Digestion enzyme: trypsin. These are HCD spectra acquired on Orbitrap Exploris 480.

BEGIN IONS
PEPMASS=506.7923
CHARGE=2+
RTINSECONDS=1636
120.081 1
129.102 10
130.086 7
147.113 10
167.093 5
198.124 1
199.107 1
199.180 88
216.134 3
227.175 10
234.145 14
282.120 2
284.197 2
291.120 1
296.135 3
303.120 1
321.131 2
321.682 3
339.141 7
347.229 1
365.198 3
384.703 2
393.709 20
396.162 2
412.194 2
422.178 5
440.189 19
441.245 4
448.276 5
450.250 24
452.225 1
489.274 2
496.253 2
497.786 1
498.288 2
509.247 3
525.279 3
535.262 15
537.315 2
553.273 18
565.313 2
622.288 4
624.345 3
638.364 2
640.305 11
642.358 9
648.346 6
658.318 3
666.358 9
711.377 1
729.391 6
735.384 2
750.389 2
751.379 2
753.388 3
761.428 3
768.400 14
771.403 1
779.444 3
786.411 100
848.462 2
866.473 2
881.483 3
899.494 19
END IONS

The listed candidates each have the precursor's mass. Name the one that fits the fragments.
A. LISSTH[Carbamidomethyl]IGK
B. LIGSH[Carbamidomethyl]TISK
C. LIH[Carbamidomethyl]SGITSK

LIGSH[Carbamidomethyl]TISK, candidate B.

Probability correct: 90%
Peak identities:
| m/z | ion |
|---|---|
| 129.102 | y1-H2O |
| 130.086 | y1-NH3 |
| 147.113 | y1 |
| 199.180 | a2 |
| 216.134 | y2-H2O |
| 227.175 | b2 |
| 234.145 | y2 |
| 282.120 | internal SH[Carbamidomethyl] |
| 284.197 | b3 |
| 296.135 | internal H[Carbamidomethyl]T |
| 321.131 | internal GSH[Carbamidomethyl]-H2O |
| 321.682 | y5^2 |
| 339.141 | internal GSH[Carbamidomethyl] |
| 347.229 | y3 |
| 365.198 | y6^2 |
| 384.703 | y7-H2O^2 |
| 393.709 | y7^2 |
| 440.189 | internal GSH[Carbamidomethyl]T |
| 441.245 | y8-H2O^2 |
| 448.276 | y4 |
| 450.250 | y8^2 |
| 452.225 | internal IGSH[Carbamidomethyl] |
| 496.253 | internal SH[Carbamidomethyl]TI |
| 497.786 | parent-H2O^2 |
| 537.315 | a5 |
| 565.313 | b5 |
| 624.345 | y5-H2O |
| 638.364 | a6 |
| 642.358 | y5 |
| 648.346 | b6-H2O |
| 666.358 | b6 |
| 711.377 | y6-H2O |
| 729.391 | y6 |
| 761.428 | b7-H2O |
| 768.400 | y7-H2O |
| 779.444 | b7 |
| 786.411 | y7 |
| 848.462 | b8-H2O |
| 866.473 | b8 |
| 881.483 | y8-H2O |
| 899.494 | y8 |